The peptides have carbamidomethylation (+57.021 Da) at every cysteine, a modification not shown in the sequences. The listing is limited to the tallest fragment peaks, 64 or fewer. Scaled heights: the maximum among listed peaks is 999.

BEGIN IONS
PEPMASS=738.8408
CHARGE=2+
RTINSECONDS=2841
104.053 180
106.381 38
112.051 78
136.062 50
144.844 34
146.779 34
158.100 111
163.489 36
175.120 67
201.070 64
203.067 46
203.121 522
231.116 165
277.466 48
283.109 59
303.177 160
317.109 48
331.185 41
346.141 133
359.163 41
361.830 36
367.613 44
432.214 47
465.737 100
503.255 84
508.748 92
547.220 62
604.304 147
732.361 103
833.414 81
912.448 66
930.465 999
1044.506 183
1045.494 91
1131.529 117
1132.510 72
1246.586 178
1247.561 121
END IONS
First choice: MVDSNPTQTAEQR (99%)
Mods: none; Molecular formula: C58H97N19O24S; Calculated mass: 1475.6675 Da; Precursor error: -0.3 ppm; Share of listed intensity explained: 76%; Cleavages seen: 11 of 12; Source protein: ATP synthase subunit delta (atpH, P63658); Protein's organism: Staphylococcus aureus; Observed mass: 1475.667 Da
Peaks accounted for:
104.053 → imm M
175.120 → y1
203.067 → int(DS)
203.121 → a2
231.116 → b2
303.177 → y2
317.109 → int(DSN)
346.141 → b3
432.214 → y3
465.737 → y8(2+)
503.255 → y4
547.220 → b5
604.304 → y5
732.361 → y6
833.414 → y7
912.448 → y8-H2O
930.465 → y8
1044.506 → y9
1131.529 → y10
1246.586 → y11

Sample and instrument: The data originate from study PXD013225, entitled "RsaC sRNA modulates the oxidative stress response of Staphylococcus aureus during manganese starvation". The sample analysed here came from Staphylococcus aureus. The study examines how the atypical small RNA RsaC of Staphylococcus aureus controls the oxidative stress response, manganese import and nutritional immunity. Label-free proteomics compared cytoplasmic proteins of tested strains grown for 6 h in BHI or in manganese-depleted (chelex-treated) BHI with or without added MnCl2. The sample: material: cytoplasmic proteins; method: label-free nanoLC-MS/MS. Enzyme used for proteolysis: trypsin.